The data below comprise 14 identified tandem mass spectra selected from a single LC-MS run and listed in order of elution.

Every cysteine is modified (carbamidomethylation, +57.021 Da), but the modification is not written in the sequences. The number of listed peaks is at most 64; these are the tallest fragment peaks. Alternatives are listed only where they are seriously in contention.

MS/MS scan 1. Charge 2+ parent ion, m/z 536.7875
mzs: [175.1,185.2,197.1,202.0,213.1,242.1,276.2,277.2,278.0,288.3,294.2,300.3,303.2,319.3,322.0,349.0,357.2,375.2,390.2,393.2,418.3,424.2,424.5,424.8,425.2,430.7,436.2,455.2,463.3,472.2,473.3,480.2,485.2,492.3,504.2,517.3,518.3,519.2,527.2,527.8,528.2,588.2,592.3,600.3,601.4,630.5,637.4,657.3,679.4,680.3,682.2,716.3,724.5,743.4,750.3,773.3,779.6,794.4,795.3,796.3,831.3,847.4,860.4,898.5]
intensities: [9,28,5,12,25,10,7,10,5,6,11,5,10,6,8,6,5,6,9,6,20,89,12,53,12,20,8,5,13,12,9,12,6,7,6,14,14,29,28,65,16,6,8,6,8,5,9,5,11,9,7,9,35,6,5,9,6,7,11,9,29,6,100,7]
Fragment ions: {"y1": 175.1, "y2": 288.3, "y5": 588.2, "y7": 716.3, "y8": 773.3, "y9": 860.4, "y9^2": 430.7, "y10^2": 480.2, "b2": 213.1, "b3": 300.3, "b4": 357.2, "b6": 485.2, "b7": 600.3, "b8": 657.3, "b10": 898.5, "a2": 185.2, "parent-18^2": 527.8}
Ranking:
1. IVSGGADGQLR, 99%
Modified residues: none; Formula: C44H77N15O16; Precursor error: -6.4 ppm

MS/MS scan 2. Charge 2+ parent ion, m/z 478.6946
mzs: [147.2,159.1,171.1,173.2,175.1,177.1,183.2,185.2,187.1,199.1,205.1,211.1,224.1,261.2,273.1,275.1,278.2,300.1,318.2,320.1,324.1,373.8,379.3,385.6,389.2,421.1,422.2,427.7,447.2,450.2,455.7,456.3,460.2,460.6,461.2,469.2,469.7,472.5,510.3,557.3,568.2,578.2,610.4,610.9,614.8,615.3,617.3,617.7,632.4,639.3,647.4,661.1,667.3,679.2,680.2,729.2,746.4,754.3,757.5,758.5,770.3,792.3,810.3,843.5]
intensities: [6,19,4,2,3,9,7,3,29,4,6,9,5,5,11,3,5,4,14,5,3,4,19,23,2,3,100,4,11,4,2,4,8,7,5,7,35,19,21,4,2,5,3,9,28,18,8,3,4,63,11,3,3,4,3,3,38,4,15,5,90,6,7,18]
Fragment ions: {"y1": 147.2, "y2": 278.2, "y3": 379.3, "y4": 510.3, "y5": 639.3, "y6": 770.3, "y6^2": 385.6, "b2": 187.1, "b3": 318.2, "b4": 447.2, "b5": 578.2, "b7": 810.3, "y2-17": 261.2, "b3-18": 300.1, "b7-18": 792.3, "a2": 159.1, "parent-18^2": 469.7}
Ranking:
1. DAMEMTMK, 99%
Modified residues: none; Formula: C37H65N9O14S3; Precursor error: -7.0 ppm

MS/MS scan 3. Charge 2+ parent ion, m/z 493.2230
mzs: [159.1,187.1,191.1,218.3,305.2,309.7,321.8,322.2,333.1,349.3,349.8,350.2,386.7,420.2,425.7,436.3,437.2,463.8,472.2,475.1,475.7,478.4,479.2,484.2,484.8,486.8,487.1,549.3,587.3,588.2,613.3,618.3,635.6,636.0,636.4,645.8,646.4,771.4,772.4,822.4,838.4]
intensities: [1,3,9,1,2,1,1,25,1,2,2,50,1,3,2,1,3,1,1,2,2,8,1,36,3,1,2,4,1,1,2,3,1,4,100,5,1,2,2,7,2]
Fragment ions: {"y4": 420.2, "y5": 549.3, "y6": 636.4, "y7": 822.4, "b2": 350.2, "b3": 437.2, "y6-18": 618.3, "a2": 322.2, "parent-18^2": 484.2}
Ranking:
1. YWSEAMAK, 99%
Modified residues: none; Formula: C45H64N10O13S; Precursor error: -6.1 ppm

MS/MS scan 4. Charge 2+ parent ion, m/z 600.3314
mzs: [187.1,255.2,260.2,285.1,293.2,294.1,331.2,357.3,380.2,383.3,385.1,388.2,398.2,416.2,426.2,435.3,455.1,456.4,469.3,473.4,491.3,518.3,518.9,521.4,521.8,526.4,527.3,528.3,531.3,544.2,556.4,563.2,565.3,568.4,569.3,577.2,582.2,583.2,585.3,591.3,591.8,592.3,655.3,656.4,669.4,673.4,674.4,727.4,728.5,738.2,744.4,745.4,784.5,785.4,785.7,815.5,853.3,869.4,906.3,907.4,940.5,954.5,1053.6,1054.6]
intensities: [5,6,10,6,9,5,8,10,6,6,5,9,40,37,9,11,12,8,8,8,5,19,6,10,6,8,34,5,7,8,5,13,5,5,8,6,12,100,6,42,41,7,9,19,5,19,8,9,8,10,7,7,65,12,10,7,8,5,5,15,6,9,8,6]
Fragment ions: {"y2": 260.2, "y3": 331.2, "y5": 527.3, "y6": 656.4, "y7": 727.4, "y8": 784.5, "y10": 954.5, "y11^2": 521.4, "b5": 416.2, "b7": 544.2, "b8": 673.4, "b10": 869.4, "b11": 940.5, "b12": 1053.6, "b4-18": 285.1, "b5-18": 398.2, "b6-18": 455.1, "b8-18": 655.3, "a5": 388.2, "parent-18^2": 591.3, "y5 13C": 528.3, "b8 13C": 674.4, "y8 13C": 785.4, "b12 13C": 1054.6}
Ranking:
1. GTSGLGAEPVAIK, 99%
Modified residues: none; Formula: C52H90N14O18; Precursor error: -6.3 ppm

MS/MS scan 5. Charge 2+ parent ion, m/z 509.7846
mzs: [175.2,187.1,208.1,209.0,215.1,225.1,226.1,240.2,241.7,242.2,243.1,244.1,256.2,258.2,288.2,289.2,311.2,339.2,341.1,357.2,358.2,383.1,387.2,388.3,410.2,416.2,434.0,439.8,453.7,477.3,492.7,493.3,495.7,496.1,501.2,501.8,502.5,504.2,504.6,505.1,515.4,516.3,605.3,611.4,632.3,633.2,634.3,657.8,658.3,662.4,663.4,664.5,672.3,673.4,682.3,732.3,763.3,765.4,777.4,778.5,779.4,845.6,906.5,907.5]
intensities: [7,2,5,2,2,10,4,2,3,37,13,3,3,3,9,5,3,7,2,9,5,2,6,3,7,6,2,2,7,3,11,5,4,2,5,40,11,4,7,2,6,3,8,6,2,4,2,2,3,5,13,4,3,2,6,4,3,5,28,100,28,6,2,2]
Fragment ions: {"y1": 175.2, "y2": 288.2, "y3": 387.2, "y4": 515.4, "y4^2": 258.2, "y5": 662.4, "y6": 777.4, "b2": 242.2, "b3": 357.2, "b4": 504.2, "b5": 632.3, "b2-17": 225.1, "b3-18": 339.2, "parent-17^2": 501.8}
Ranking:
1. LQDFQVLR, 99%
Modified residues: none; Formula: C46H75N13O13; Precursor error: -6.0 ppm

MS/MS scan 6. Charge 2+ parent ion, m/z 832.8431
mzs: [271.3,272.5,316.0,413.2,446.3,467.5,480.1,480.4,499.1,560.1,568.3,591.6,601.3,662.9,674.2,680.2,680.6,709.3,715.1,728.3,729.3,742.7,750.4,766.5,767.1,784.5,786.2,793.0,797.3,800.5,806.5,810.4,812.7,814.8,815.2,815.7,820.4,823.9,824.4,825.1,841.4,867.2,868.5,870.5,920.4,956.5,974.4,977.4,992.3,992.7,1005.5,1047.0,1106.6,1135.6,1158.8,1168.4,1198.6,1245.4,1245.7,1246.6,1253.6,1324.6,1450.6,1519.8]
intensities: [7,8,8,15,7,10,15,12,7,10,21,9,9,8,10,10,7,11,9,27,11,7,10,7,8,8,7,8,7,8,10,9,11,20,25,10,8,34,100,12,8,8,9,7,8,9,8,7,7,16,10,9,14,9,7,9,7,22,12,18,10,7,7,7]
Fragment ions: {"y3": 467.5, "y4": 568.3, "y5": 728.3, "y6": 841.4, "y7": 956.5, "y10": 1245.4, "b7": 709.3, "b11": 1198.6, "b9-17": 920.4, "parent-18^2": 823.9, "y5 13C": 729.3}
Ranking:
1. NTGFSSDDLCTYER, 99%
Modified residues: only the fixed ones; Formula: C68H101N19O28S; Precursor error: -4.1 ppm

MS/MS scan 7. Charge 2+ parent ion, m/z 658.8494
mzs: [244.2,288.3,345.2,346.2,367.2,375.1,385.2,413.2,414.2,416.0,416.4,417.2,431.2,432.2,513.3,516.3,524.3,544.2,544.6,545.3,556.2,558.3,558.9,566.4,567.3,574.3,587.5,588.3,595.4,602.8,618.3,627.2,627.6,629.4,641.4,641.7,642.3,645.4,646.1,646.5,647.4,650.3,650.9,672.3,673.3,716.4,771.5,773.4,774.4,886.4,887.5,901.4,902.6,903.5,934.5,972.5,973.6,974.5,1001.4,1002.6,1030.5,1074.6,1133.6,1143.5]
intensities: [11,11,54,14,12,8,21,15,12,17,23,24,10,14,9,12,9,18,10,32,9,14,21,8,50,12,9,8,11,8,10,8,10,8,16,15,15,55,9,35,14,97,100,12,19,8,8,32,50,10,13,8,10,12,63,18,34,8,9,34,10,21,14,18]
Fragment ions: {"y2": 288.3, "y3": 345.2, "y4": 416.4, "y6": 645.4, "y7": 773.4, "y8": 886.4, "y9": 1001.4, "y10^2": 567.3, "b4": 431.2, "b6": 672.3, "b8": 901.4, "b9": 972.5, "y6-18": 627.2, "b4-18": 413.2, "a5": 516.3, "b5 or y5": 544.2, "parent-18^2": 650.3}
Ranking:
1. LAMDLQTQAGLR, 99%
Modified residues: none; Formula: C55H97N17O18S; Precursor error: -5.7 ppm

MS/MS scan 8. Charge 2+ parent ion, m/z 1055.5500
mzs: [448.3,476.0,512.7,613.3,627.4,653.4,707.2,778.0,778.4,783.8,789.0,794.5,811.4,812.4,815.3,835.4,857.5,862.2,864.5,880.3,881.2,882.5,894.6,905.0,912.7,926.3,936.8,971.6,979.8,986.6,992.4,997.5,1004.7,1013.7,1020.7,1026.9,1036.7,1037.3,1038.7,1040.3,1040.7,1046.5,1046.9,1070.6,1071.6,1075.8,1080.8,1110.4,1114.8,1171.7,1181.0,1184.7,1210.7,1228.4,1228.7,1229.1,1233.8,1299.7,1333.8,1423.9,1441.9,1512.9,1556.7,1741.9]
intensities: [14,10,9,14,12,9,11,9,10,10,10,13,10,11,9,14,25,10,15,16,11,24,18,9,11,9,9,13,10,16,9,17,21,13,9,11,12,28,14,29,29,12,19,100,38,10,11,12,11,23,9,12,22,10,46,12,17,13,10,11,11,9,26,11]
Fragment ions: {"y10": 1070.6, "y11": 1171.7, "y12": 1228.7, "y13": 1299.7, "y15": 1441.9, "y16": 1556.7, "b8": 811.4, "b9": 882.5, "b11": 1040.7, "b14": 1333.8, "y12-18": 1210.7, "b8-17": 794.5, "b9-18": 864.5, "parent-18^2": 1046.5, "y10 13C": 1071.6}
Ranking:
1. LQQAIDAAAGTPPVATEESLK, 90%
Modified residues: none; Formula: C91H152N24O33; Precursor error: -4.7 ppm

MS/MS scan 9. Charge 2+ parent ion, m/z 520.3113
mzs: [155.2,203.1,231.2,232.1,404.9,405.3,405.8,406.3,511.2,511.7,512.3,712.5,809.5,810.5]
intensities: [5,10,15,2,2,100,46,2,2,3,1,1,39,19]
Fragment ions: {"y6": 712.5, "y7": 809.5, "y7^2": 405.3, "b2": 231.2, "a2": 203.1, "y7 13C": 810.5}
Ranking:
1. VMPPIEIIK, 90%
Modified residues: none; Formula: C49H86N10O12S; Precursor error: -6.4 ppm

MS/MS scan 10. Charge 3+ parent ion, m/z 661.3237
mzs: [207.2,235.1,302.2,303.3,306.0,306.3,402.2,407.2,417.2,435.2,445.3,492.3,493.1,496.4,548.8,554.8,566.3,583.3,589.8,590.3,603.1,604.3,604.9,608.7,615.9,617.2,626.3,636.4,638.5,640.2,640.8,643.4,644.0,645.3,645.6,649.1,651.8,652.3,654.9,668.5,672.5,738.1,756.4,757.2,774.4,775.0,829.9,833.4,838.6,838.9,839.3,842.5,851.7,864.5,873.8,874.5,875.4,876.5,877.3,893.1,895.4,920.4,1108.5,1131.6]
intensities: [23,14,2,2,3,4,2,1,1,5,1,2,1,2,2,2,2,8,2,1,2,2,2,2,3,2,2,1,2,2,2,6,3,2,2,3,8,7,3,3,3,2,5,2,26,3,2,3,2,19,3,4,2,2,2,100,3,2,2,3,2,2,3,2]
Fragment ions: {"y11^2": 615.9, "y12^2": 672.5, "y14^2": 774.4, "y15^2": 838.9, "y16^2": 874.5, "b2": 235.1, "b3": 306.3, "b4": 435.2, "b5": 492.3, "b8-18": 833.4, "a2": 207.2}
Ranking:
1. SFAEGM(ox)LVGTEVYHNLAK, 90%
Modified residues: oxidation on M6; Formula: C88H136N22O28S; Precursor error: -6.2 ppm

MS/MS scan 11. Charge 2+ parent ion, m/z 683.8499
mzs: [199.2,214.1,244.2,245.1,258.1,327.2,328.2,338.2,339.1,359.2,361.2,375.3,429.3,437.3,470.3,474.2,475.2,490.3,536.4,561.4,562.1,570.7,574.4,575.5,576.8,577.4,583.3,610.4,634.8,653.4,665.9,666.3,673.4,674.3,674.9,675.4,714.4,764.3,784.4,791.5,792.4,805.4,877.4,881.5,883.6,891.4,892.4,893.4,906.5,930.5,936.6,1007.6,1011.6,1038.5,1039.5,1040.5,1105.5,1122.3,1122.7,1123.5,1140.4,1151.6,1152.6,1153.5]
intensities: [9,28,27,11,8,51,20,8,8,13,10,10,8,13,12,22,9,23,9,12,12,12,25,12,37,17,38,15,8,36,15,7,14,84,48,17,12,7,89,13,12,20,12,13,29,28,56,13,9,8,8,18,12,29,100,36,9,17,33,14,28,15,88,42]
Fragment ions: {"y3": 375.3, "y4": 490.3, "y5": 653.4, "y5^2": 327.2, "y6": 784.4, "y7": 883.6, "y8": 1011.6, "y9": 1140.4, "b5": 583.3, "b6": 714.4, "b7": 877.4, "b3-18": 338.2, "a2": 199.2, "parent-18^2": 674.9}
Ranking:
1. LIEQVMYDSIR, 99%
Modified residues: none; Formula: C60H99N15O19S; Precursor error: -8.0 ppm

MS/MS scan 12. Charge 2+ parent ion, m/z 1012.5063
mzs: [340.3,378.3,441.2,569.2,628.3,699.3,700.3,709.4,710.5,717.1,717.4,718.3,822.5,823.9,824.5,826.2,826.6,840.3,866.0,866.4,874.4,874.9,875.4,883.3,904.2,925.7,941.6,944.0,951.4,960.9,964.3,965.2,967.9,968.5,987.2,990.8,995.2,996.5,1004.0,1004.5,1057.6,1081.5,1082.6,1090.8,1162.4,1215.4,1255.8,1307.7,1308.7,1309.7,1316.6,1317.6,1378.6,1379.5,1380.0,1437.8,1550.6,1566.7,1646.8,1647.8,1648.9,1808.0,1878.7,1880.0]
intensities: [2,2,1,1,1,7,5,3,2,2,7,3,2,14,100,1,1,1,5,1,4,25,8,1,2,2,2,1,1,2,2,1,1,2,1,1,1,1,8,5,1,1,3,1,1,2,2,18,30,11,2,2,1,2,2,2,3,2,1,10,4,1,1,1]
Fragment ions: {"y6": 709.4, "y11": 1307.7, "y16^2": 823.9, "y17^2": 874.9, "b8": 717.4, "b8-18": 699.3, "y6 13C": 710.5, "b8 13C": 718.3}
Ranking:
1. YLTPGGGAPEMQLSYQLAK, 90%
Modified residues: none; Formula: C91H142N22O28S; Precursor error: -5.1 ppm

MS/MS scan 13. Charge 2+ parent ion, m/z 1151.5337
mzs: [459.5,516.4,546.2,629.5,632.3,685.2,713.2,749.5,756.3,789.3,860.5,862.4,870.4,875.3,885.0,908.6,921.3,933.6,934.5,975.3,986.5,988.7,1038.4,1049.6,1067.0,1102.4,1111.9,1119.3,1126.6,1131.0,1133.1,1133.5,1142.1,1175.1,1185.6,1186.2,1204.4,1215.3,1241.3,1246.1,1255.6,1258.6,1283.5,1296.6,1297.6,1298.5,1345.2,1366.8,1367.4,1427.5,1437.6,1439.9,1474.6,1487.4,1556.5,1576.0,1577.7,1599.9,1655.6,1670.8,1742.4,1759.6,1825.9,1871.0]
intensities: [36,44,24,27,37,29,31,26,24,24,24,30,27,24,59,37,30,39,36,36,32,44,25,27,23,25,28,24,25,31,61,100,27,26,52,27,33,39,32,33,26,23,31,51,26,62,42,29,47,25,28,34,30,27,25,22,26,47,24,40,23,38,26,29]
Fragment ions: {"y4": 459.5, "y5": 516.4, "y6": 629.5, "y10": 1185.6, "y11": 1298.5, "y12": 1427.5, "y14": 1599.9, "y15": 1670.8, "b6": 632.3, "b9": 875.3, "b7-18": 685.2, "b8-18": 756.3, "b10-18": 986.5, "b15-18": 1655.6, "b17-18": 1825.9}
Ranking:
1. SEETNAAATELYETYLGPQSK, 90%
Modified residues: none; Formula: C99H152N24O39; Precursor error: -5.2 ppm

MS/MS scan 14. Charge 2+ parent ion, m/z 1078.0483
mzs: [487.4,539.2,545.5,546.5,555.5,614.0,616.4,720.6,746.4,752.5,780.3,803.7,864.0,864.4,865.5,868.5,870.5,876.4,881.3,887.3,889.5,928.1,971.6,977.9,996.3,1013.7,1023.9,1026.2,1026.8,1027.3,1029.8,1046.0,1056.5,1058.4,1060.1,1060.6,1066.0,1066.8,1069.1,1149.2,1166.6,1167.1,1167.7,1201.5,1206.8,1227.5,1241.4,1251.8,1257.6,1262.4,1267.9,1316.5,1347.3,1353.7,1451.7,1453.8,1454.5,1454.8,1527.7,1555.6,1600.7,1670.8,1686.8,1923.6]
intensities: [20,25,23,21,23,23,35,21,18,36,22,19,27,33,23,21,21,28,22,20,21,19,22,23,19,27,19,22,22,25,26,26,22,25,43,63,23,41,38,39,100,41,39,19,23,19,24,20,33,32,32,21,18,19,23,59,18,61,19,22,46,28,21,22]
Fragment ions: {"y4": 545.5, "y5": 616.4, "y11": 1166.6, "y12": 1267.9, "y16": 1686.8, "b13": 1353.7, "b5-17": 539.2, "b8-18": 870.5, "b9-18": 971.6, "parent-18^2": 1069.1}
Ranking:
1. QLVQSDGCTPGPISVALWAR, 90%
Modified residues: only the fixed ones; Formula: C94H151N27O29S; Precursor error: -3.3 ppm

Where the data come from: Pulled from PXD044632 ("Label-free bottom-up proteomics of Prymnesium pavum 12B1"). Species of origin: Prymnesium parvum. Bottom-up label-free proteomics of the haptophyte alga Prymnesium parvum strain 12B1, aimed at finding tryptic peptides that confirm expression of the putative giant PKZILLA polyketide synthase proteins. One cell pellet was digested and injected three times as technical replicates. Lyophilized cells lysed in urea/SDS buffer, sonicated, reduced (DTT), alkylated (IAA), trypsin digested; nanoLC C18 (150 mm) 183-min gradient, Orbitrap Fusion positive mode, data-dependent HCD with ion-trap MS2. The sample: strain: 12B1; material: lyophilized cell pellet; extract: tryptic peptides (urea/SDS lysate). Digestion of the proteins employed trypsin. Fragmentation by CID; spectra measured on Orbitrap Fusion. Expect fragment mass errors of up to 0.5 m/z.